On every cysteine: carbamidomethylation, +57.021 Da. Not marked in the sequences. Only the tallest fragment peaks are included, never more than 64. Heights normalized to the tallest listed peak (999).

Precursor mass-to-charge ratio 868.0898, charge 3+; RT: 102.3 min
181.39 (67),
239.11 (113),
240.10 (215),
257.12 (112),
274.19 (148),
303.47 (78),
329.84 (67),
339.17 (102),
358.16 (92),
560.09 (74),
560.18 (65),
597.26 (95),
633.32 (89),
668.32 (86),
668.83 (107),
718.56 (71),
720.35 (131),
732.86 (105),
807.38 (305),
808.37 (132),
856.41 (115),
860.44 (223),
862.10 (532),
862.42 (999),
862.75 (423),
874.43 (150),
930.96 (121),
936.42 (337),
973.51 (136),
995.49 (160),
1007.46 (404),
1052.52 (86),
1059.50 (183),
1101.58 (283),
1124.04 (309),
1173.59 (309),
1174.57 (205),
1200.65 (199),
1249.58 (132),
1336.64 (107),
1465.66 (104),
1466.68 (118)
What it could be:
1. QQVEEQINRLDELAESSTEEVR	firm
Modified residues: none
Theoretical neutral mass: 2601.2518 Da
Precursor error: -1.6 ppm
From protein: Aminopyrimidine aminohydrolase (BATR1942_03470, A0ABM5LUY6)
Protein positions: 170-191
Neutral mass: 2601.248 Da
Assignments:
| m/z | ion |
|---|---|
| 239.11 | b2-H2O+ |
| 240.10 | b2-NH3+ |
| 257.12 | b2+ |
| 274.19 | y2+ |
| 339.17 | b3-NH3+ |
| 358.16 | int VEE |
| 597.26 | b5-NH3+ |
| 633.32 | y5+ |
| 668.83 | b11-NH3++ |
| 720.35 | y6+ |
| 732.86 | b12-H2O++ |
| 807.38 | y7+ |
| 862.10 | prec-H2O+++ |
| 862.42 | prec-NH3+++ |
| 874.43 | y15++ |
| 930.96 | y16++ |
| 936.42 | y8+ |
| 1007.46 | y9+ |
| 1059.50 | y18++ |
| 1124.04 | y19++ |
| 1173.59 | y20++ |
| 1249.58 | y11+ |
| 1336.64 | b11-NH3+ |

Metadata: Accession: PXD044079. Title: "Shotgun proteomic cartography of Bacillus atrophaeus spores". The sample was taken from Bacillus atrophaeus ATCC 9372. The sample: strain: ATCC 9372; material: spores; extract: SDS-PAGE single band, trypsin digest. Digestion of the proteins employed trypsin. The instrument used was Q Exactive HF.